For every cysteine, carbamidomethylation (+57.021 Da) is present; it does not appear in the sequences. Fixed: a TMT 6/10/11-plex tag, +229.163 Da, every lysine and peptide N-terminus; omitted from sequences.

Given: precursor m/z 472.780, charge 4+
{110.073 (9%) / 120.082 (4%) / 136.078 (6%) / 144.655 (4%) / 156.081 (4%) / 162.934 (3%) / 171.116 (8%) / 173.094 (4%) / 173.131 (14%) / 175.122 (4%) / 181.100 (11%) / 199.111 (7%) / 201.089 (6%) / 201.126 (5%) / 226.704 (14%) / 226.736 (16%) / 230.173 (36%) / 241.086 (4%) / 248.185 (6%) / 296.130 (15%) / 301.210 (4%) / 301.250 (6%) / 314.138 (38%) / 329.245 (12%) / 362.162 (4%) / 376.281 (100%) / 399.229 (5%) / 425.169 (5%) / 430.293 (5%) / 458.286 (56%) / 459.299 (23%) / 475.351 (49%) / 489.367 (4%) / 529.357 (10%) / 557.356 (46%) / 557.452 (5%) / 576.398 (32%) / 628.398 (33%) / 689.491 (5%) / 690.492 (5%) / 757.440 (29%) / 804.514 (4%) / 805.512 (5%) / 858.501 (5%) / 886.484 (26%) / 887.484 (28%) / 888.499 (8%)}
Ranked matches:
#1 VEVAEEPTDITVK, 99%
Modified residues: only the fixed ones
Elemental formula: C78[13C]8H144N16[15N]2O28
Calculated monoisotopic mass: 1887.0607 Da
Explained intensity: 81%
Bonds covered: 11 of 12
Identified fragments: 376.281 [y(1)], 458.286 [b(2)], 475.351 [y(2)], 557.356 [b(3)], 314.138 [internal-PTD], 230.173 [whole tag], 628.398 [b(4)], 576.398 [y(3)], 757.440 [b(5)], 887.484 [b(6) isotope], 886.484 [b(6)], 296.130 [internal-PTD-H2O], 173.131 [internal-TV-CO], 329.245 [b(1)], 181.100 [internal-PT-H2O], 529.357 [a(3)], 888.499 [b(6) 2nd isotope], 171.116 [internal-VA], 199.111 [internal-PT], 201.089 [internal-AE], 301.250 [a(1)], 430.293 [a(2)], 201.126 [internal-TV], 689.491 [y(4)], 804.514 [y(5)], 173.094 [internal-AE-CO]

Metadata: The sample is from Arabidopsis thaliana. Sample details: material: whole seedlings. Proteins were cut into peptides with trypsin. The fragmentation method was HCD, and the measurements were made on Q Exactive.